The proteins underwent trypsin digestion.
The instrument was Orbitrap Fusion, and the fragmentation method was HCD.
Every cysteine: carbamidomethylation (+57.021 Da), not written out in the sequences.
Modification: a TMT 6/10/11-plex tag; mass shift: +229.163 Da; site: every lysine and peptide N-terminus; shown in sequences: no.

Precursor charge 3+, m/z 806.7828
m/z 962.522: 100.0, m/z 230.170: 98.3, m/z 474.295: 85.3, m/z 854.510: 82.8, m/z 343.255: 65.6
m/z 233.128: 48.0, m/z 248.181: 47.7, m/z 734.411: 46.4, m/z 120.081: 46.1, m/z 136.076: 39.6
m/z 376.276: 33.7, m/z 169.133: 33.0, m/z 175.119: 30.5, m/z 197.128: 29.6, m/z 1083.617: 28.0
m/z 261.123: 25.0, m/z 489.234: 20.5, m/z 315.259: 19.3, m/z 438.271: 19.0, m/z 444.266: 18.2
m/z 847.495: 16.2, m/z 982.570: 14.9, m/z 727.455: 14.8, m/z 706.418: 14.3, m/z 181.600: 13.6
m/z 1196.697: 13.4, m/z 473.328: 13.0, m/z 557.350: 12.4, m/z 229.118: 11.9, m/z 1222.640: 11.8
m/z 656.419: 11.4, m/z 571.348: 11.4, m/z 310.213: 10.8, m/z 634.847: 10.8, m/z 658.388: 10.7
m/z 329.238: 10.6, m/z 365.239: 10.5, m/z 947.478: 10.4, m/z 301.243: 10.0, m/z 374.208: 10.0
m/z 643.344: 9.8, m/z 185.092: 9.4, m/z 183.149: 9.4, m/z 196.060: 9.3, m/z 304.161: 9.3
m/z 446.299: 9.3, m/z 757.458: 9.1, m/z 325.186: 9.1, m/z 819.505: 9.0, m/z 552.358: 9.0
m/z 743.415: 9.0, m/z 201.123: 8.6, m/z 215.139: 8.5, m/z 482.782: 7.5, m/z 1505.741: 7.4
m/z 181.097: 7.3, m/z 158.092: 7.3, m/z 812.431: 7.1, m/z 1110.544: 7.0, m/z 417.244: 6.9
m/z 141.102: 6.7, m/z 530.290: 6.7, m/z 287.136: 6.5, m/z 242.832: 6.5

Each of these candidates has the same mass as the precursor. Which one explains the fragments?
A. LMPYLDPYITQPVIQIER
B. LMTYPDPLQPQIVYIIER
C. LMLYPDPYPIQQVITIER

Answer A: LMPYLDPYITQPVIQIER. Matched b and y ions per candidate: 16 for A, 5 for B and 9 for C.

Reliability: very high
Ions assigned:
136.08 → imm(Y)
158.09 → y1-NH3
169.13 → int(PV-CO)
175.12 → y1
197.13 → int(PV)
201.12 → int(LD-CO)
215.14 → int(IT)
229.12 → int(LD)
230.17 → cleaved tag
233.13 → int(PY-CO)
261.12 → int(PY)
287.14 → y2-NH3
304.16 → y2
310.21 → int(PVI)
315.26 → a1
325.19 → int(QPV)
343.26 → b1
374.21 → int(PYL)
417.24 → y3
438.27 → int(QPVI)
446.30 → a2
474.30 → b2
482.78 → y8-H2O++
489.23 → int(PYLD)
571.35 → b3
658.39 → y5
706.42 → a4
734.41 → b4
757.46 → y6
819.51 → a5
847.50 → b5
854.51 → y7
962.52 → b6
982.57 → y8
1083.62 → y9
1196.70 → y10
1222.64 → b8